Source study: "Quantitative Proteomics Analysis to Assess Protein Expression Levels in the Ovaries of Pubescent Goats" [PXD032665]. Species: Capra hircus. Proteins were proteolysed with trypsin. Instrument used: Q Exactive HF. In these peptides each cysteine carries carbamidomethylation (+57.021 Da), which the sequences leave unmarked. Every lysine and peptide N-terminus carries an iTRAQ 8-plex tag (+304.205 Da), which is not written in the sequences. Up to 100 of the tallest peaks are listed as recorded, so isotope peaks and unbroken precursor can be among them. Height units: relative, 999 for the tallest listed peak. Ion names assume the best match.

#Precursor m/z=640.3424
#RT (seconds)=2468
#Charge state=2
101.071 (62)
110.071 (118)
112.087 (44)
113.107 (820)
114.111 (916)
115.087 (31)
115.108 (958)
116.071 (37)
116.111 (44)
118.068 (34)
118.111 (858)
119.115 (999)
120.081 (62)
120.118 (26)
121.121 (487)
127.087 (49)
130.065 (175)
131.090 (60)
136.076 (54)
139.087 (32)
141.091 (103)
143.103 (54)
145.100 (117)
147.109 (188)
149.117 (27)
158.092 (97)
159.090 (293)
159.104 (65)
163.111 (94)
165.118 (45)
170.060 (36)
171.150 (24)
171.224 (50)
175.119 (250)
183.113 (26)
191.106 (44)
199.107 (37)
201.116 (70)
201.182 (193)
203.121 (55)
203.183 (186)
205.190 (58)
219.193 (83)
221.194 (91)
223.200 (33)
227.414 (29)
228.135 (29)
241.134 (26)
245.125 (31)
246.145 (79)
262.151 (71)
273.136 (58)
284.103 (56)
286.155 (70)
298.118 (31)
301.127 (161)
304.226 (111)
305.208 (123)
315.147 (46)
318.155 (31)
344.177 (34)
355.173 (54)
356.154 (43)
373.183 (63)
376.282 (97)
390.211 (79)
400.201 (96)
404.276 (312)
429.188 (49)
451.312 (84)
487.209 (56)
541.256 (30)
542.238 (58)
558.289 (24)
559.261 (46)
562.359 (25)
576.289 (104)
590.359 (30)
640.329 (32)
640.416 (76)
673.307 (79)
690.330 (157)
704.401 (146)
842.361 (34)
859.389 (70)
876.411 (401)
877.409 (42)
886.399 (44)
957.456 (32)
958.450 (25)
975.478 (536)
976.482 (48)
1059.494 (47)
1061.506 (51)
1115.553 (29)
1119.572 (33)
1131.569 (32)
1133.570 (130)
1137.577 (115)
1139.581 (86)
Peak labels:
175.119 y1 +R
262.151 y2 +S
390.211 y3 +Q
576.289 y4 +W
690.330 y5 +N
876.411 y6 +W
404.276 b1 +V
590.359 b2 +W
704.401 b3 +N
158.092 y1-NH3
245.125 y2-NH3
373.183 y3-NH3
559.261 y4-NH3
673.307 y5-NH3
859.389 y6-NH3
376.282 a1
562.359 a2
429.188 int(NWQ)
487.209 int(WNW)
101.071 immonium Q
112.087 immonium R-NH3
159.090 immonium W
113.107 reporter ion
114.111 reporter ion
115.108 reporter ion
116.111 reporter ion
118.111 reporter ion
119.115 reporter ion
120.118 reporter ion
121.121 reporter ion
877.409 y6 M+1
Proposed sequence: VWNWQSR [99%]
Formula: C52[13C]7H86N17[15N]O14 | Monoisotopic mass: 1278.6776 Da | Precursor error: -5.7 ppm | Explained intensity: 61% | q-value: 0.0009 | Residues whose order the peaks leave open: none